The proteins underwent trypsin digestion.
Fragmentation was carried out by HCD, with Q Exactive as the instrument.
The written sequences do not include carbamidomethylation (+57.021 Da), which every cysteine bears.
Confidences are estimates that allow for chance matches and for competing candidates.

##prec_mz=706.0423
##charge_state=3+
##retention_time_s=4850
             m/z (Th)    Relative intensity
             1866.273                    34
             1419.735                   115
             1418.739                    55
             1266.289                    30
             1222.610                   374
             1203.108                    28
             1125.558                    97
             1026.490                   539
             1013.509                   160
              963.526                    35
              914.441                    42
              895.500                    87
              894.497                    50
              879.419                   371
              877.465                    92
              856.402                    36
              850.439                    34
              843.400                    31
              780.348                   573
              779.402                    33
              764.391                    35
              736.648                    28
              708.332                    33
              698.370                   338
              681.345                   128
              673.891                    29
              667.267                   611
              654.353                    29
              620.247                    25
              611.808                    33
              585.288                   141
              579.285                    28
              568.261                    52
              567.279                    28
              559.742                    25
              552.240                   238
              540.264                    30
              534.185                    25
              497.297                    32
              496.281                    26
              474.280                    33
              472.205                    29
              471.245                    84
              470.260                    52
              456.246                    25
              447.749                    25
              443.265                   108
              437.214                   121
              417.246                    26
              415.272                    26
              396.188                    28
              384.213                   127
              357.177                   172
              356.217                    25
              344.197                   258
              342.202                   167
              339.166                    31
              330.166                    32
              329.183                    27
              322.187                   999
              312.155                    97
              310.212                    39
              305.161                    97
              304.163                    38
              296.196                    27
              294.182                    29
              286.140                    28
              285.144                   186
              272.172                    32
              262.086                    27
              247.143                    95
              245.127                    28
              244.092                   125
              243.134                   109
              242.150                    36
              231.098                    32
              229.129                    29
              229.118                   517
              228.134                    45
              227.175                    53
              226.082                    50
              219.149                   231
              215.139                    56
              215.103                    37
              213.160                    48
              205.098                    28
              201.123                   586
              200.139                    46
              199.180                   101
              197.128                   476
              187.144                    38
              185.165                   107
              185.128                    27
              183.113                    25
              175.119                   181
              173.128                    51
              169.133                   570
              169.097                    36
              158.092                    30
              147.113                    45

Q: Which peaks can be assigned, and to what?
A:
175.119  y1+ +R
322.187  y2+ +F
437.214  y3+ +D
552.240  y4+ +D
667.267  y5+ +D
780.348  y6+ +L
879.419  y7+ +V
1026.490  y8+ +F
1125.558  y9+ +V
1222.610  y10+ +P
611.808  y10++
1418.739  y12+ +PV
229.118  b2+ +DL
342.202  b3+ +L
471.245  b4+ +E
585.288  b5+ +N
698.370  b6+ +L
894.497  b8+ +PV
158.092  y1-NH3+
305.161  y2-NH3+
567.279  b5-H2O+
568.261  b5-NH3+
681.345  b6-NH3+
877.465  b8-NH3+
201.123  a2+
169.133  int. PV-CO
185.165  int. VL-CO
197.128  int. PV
199.180  int. LL-CO
200.139  int. NL-CO
213.160  int. VL
215.139  int. LE-CO
219.149  int. VF-CO
226.082  int. EN-H2O
227.175  int. LL
228.134  int. NL
243.134  int. LE
244.092  int. EN
247.143  int. VF
294.182  int. PVP
296.196  int. VPV
310.212  int. LPV
339.166  int. LEN-H2O
344.197  int. PVF
356.217  int. LLE
357.177  int. LEN
443.265  int. VPVF
470.260  int. LLEN

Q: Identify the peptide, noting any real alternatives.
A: DLLENLPVPVFVLDDDFR (confidence 0.99)

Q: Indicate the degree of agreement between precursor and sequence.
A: The expected m/z is 706.0369, making the error +7.7 ppm.

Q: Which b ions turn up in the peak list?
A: b2, b3, b4, b5, b6 and b8.